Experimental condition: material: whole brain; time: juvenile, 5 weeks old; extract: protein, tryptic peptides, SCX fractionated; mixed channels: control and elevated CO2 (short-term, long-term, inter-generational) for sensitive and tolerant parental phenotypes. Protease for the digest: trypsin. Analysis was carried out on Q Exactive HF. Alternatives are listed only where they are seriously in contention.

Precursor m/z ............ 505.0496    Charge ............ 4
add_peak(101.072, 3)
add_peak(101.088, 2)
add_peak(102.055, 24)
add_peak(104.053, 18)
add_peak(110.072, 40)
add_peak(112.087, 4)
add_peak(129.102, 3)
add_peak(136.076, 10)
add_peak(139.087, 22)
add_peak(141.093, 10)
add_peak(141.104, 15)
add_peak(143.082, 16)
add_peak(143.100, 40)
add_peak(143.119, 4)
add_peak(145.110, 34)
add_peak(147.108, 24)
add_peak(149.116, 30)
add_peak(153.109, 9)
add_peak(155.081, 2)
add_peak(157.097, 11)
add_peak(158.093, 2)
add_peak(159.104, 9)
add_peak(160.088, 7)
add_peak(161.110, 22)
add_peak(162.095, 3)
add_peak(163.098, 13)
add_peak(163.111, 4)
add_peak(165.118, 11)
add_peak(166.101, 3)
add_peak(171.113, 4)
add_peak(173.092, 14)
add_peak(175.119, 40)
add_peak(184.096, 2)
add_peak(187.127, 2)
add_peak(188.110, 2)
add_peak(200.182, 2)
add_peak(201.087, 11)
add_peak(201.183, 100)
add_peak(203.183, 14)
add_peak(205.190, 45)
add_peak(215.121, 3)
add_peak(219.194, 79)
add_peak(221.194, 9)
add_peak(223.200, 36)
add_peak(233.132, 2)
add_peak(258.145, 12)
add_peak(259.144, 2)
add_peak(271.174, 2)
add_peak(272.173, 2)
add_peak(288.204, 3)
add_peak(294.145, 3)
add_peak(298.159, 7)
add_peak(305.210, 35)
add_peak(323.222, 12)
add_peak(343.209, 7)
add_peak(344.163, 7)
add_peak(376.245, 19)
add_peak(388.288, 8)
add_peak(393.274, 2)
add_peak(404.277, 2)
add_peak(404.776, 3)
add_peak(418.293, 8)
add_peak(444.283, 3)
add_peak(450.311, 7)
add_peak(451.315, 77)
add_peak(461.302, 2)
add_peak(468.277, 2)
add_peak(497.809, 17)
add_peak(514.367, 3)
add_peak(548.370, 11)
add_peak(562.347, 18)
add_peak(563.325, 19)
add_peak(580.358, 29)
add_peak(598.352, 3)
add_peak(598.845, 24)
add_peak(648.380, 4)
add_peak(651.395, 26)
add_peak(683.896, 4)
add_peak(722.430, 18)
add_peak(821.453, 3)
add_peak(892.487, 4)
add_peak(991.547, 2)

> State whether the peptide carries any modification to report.
Yes (an iTRAQ 8-plex tag on the N-terminus, an iTRAQ 8-plex tag on K2 and an iTRAQ 8-plex tag on K11).

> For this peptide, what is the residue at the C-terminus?
The residue is lysine (K).

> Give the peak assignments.
immonium E = 102.06; immonium M = 104.05; whole tag = 305.21; b1 = 376.25; b2^2+ = 404.78; y1 = 451.32; b4^2+ = 497.81; y2-H2O = 562.35; b5^2+ = 563.33; y2 = 580.36; b6^2+ = 598.85; b7^2+ = 648.38; y3 = 651.40; b8^2+ = 683.90; y4 = 722.43

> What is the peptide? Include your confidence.
(+304.21)-AK(+304.21)EGMAVAAEK(+304.21) (high)

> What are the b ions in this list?
b1, b2, b4, b5, b6, b7 and b8.